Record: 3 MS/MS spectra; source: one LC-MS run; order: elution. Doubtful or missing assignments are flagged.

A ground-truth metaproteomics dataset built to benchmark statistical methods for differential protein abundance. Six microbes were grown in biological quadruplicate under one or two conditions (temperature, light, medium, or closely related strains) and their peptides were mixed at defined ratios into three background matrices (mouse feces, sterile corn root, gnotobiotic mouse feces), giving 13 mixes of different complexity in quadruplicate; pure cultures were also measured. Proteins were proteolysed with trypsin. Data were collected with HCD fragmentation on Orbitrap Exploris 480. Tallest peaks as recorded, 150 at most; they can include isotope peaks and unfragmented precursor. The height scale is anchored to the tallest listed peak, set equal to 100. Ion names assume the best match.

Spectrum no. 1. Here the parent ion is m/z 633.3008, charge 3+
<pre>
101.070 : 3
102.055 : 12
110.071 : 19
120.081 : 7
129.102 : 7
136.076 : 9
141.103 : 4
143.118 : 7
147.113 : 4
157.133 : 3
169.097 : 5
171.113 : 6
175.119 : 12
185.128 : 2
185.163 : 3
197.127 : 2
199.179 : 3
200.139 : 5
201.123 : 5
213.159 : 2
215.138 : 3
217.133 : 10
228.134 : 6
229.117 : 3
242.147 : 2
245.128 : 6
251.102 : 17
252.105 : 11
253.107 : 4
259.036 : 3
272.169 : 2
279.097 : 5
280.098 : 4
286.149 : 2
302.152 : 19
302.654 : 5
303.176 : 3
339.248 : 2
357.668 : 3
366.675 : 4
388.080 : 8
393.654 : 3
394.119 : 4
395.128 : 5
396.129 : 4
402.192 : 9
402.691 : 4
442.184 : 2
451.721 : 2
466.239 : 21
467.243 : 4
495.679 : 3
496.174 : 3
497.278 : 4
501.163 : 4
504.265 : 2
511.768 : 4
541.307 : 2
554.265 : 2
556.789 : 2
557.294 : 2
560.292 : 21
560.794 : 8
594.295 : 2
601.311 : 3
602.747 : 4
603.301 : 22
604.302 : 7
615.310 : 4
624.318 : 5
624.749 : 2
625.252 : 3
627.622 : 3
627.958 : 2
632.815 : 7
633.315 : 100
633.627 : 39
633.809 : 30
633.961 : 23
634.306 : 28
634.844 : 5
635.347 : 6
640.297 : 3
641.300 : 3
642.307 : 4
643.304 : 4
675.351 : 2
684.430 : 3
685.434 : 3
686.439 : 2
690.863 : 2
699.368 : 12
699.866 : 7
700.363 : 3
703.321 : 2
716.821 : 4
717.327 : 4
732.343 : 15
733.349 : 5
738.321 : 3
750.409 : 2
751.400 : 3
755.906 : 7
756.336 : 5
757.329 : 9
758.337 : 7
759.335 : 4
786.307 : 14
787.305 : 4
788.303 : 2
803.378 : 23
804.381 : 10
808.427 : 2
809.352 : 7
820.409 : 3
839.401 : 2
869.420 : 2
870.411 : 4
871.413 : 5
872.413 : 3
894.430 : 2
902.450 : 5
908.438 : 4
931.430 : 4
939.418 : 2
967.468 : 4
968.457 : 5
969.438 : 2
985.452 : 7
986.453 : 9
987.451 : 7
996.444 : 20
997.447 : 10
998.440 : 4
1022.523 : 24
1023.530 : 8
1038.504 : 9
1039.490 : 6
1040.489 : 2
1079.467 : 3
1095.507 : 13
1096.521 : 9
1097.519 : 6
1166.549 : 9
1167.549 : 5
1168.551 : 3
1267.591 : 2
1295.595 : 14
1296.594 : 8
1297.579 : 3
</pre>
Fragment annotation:
| m/z | ion |
|---|---|
| 803.378 | y_6 |
| 603.301 | y_4 |
| 466.239 | y_3 |
| 996.444 | b_8 |
| 302.152 | y_4²⁺ |
| 110.071 | Imm-H |
| 732.343 | y_5 |
| 786.307 | b_6 |
| 1295.595 | b_11 |
| 1095.507 | b_9 |
| 102.055 | Imm-E |
| 699.368 | y_11²⁺ |
| 175.119 | y_1 |
| 804.381 | y_6+i |
| 997.447 | b_8+i |
| 402.192 | y_6²⁺ |
| 136.076 | Imm-Y |
| 1166.549 | b_10 |
| 388.080 | b_3 |
| 1296.594 | b_11+i |
| 699.866 | y_11²⁺+i |
| 755.906 | y_12²⁺ |
| 143.118 | VA-CO internal |
| 604.302 | y_4+i |
| 171.113 | VA internal |
| 902.450 | y_7 |
| 733.349 | y_5+i |
| 1167.549 | b_10+i |
| 302.654 | y_4²⁺+i |
| 366.675 | y_5²⁺ |
| 467.243 | y_3+i |
| 501.163 | b_4 |
| 716.821 | b_12²⁺ |
| 402.691 | y_6²⁺+i |
| 717.327 | b_12²⁺+i |
| 787.305 | b_6+i |
| 185.163 | LV-CO internal |
| 303.176 | y_2 |
| 393.654 | b_6²⁺ |
| 101.070 | Imm-Q |
| 259.036 | b_2 |
| 627.622 | precursor-NH3³⁺ |
| 1168.551 | b_10+2i |
| 357.668 | y_5-H2O²⁺ |
| 700.363 | y_11²⁺+2i |
| 442.184 | b_7²⁺ |
| 451.721 | y_7²⁺ |
| 869.420 | y_14-NH3²⁺ |
| 627.958 | precursor-NH3³⁺+i |
| 556.789 | y_9²⁺ |
| 286.149 | y_2-NH3 |
| 788.303 | b_6+2i |
| 557.294 | y_9²⁺+i |
| 1267.591 | a_11 |
| 690.863 | y_11-NH3²⁺ |
| 213.159 | LV internal |
Shortlist:
  C[+39.9949]DELERPLVAEHYQR (confidence 0.75)

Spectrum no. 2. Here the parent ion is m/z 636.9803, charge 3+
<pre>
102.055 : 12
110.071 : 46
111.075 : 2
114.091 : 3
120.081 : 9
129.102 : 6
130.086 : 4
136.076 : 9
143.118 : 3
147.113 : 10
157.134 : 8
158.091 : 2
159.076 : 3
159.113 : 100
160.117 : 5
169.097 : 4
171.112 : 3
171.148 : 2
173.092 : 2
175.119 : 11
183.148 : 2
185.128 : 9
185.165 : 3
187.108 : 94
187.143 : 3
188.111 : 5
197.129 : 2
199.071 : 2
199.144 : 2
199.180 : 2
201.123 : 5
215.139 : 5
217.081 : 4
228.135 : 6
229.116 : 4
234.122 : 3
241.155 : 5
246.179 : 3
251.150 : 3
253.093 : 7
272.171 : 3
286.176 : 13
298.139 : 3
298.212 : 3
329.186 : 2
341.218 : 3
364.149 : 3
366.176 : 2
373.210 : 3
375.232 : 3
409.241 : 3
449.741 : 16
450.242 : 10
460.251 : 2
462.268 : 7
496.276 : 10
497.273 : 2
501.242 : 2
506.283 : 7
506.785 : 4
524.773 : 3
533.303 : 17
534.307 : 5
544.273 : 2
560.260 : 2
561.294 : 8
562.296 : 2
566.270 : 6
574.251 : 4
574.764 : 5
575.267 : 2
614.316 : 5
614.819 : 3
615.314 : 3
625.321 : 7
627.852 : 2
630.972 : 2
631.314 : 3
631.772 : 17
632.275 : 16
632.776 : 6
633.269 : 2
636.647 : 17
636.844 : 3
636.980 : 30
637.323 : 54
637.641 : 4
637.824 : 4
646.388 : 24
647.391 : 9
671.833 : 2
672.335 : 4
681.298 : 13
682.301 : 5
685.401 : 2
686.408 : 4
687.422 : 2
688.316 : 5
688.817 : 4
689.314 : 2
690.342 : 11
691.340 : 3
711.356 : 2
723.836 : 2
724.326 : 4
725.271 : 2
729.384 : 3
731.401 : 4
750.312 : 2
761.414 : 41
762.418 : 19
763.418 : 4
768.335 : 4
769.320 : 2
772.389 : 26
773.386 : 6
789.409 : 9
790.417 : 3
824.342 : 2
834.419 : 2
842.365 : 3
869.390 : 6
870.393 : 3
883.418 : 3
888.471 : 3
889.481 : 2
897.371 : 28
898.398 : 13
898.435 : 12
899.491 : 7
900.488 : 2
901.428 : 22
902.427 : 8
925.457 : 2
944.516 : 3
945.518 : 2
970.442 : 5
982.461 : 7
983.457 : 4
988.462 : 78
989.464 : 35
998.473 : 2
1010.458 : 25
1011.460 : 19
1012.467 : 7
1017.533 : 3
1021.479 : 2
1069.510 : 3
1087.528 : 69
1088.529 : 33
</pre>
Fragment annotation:
| m/z | ion |
|---|---|
| 110.071 | Imm-H |
| 761.414 | y_7 |
| 636.980 | precursor³⁺+i |
| 897.371 | b_7 |
| 1010.458 | b_8 |
| 646.388 | y_6 |
| 762.418 | y_7+i |
| 1011.460 | b_8+i |
| 533.303 | y_5 |
| 631.772 | b_10²⁺ |
| 636.647 | precursor³⁺ |
| 449.741 | y_8²⁺ |
| 632.275 | b_10²⁺+i |
| 681.298 | b_5 |
| 102.055 | Imm-E |
| 175.119 | y_1 |
| 450.242 | y_8²⁺+i |
| 120.081 | Imm-F |
| 647.391 | y_6+i |
| 506.283 | y_9²⁺ |
| 1012.467 | b_8+2i |
| 982.461 | a_8 |
| 462.268 | y_4 |
| 632.776 | b_10²⁺+2i |
| 566.270 | b_4 |
| 682.301 | b_5+i |
| 534.307 | y_5+i |
| 614.316 | y_11²⁺ |
| 688.316 | b_11²⁺ |
| 506.785 | y_9²⁺+i |
| 763.418 | y_7+2i |
| 672.335 | y_12²⁺+i |
| 768.335 | b_6 |
| 688.817 | b_11²⁺+i |
| 983.457 | a_8+i |
| 614.819 | y_11²⁺+i |
| 375.232 | y_3 |
| 111.075 | Imm-H+i |
| 723.836 | b_12²⁺ |
| 671.833 | y_12²⁺ |
| 366.176 | LHD internal |
| 750.312 | b_6-H2O |
| 158.091 | y_1-NH3 |
| 630.972 | precursor-NH3³⁺ |
| 689.314 | b_11²⁺+2i |
| 497.273 | y_9-H2O²⁺ |
Shortlist:
  RFFDDSELHDLASSIR isolated at M+1 (confidence 0.99)
Chemical formula: C83H126N24O28 | Residues the ladder does not order: R1-D4, S14-I15

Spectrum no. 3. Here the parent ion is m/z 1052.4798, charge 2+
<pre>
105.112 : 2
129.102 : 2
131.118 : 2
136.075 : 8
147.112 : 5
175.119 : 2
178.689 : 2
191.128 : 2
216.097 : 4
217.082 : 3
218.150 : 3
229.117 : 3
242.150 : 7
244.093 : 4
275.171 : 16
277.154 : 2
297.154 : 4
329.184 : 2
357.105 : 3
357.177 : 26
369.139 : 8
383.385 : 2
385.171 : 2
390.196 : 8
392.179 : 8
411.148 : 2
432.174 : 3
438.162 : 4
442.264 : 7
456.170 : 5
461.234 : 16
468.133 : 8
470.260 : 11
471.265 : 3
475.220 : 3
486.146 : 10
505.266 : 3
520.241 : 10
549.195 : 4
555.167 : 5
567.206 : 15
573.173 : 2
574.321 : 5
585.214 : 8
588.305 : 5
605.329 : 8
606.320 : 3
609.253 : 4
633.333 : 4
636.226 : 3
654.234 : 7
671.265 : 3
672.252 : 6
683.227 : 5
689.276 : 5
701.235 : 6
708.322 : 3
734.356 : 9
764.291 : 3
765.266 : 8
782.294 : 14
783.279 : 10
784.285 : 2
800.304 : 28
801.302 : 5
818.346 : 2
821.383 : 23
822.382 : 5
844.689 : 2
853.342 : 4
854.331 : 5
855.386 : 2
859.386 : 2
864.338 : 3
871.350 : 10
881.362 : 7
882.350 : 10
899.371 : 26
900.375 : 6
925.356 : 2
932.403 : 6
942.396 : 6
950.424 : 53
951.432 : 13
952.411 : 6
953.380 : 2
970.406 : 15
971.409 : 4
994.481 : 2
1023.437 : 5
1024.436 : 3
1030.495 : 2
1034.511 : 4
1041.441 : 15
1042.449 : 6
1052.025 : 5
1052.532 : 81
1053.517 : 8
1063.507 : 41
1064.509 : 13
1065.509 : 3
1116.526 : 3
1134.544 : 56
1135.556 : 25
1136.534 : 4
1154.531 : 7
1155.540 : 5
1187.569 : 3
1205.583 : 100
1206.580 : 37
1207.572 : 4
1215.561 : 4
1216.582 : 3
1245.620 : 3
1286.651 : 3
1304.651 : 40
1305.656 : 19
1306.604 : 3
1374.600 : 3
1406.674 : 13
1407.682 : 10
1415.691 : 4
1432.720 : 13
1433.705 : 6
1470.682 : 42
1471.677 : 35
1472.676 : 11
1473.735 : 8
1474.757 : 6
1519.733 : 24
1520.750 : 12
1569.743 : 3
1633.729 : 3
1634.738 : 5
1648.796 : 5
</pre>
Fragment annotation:
| m/z | ion |
|---|---|
| 1205.583 | y_12 |
| 1134.544 | y_11 |
| 950.424 | y_9 |
| 1063.507 | y_10 |
| 1304.651 | y_13 |
| 1206.580 | y_12+i |
| 800.304 | b_8 |
| 357.177 | IADG internal |
| 899.371 | b_9 |
| 1135.556 | y_11+i |
| 1519.733 | y_15 |
| 821.383 | y_8 |
| 1305.656 | y_13+i |
| 461.234 | y_5 |
| 275.171 | y_3 |
| 970.406 | b_10 |
| 567.206 | b_6-H2O |
| 1041.441 | b_11 |
| 782.294 | b_8-H2O |
| 951.432 | y_9+i |
| 1432.720 | y_14 |
| 1064.509 | y_10+i |
| 783.279 | b_8-NH3 |
| 882.350 | b_9-NH3 |
| 734.356 | y_7 |
| 585.214 | b_6 |
| 390.196 | y_4 |
| 369.139 | b_4 |
| 654.234 | b_7-H2O |
| 242.150 | VAA internal |
| 881.362 | b_9-H2O |
| 1154.531 | b_12 |
| 1042.449 | b_11+i |
| 900.375 | b_9+i |
| 672.252 | b_7 |
| 932.403 | y_9-H2O |
| 1023.437 | b_11-H2O |
| 456.170 | b_5 |
| 147.112 | y_1 |
| 1155.540 | b_12+i |
| 574.321 | y_6 |
| 822.382 | y_8+i |
| 801.302 | b_8+i |
| 1648.796 | y_16 |
| 216.097 | SQ internal |
| 438.162 | b_5-H2O |
| 971.409 | b_10+i |
| 244.093 | ADG internal |
| 1415.691 | y_14-NH3 |
| 218.150 | y_2 |
| 432.174 | SESQ internal |
| 217.082 | SE internal |
| 1187.569 | y_12-H2O |
| 357.105 | D[-18.0106]GDS internal |
| 1116.526 | y_11-H2O |
| 1024.436 | b_11-H2O+i |
| 1065.509 | y_10+2i |
| 1286.651 | y_13-H2O |
| 784.285 | b_8-NH3+i |
| 953.380 | b_10-NH3 |
| 129.102 | y_1-H2O |
Shortlist:
  VD[-18.0106]GDSESQVAAIESC[+57.0215]IADGAK (confidence 0.40)
  VDGD[-18.0106]SESQVAAIESC[+57.0215]IADGAK (confidence 0.40)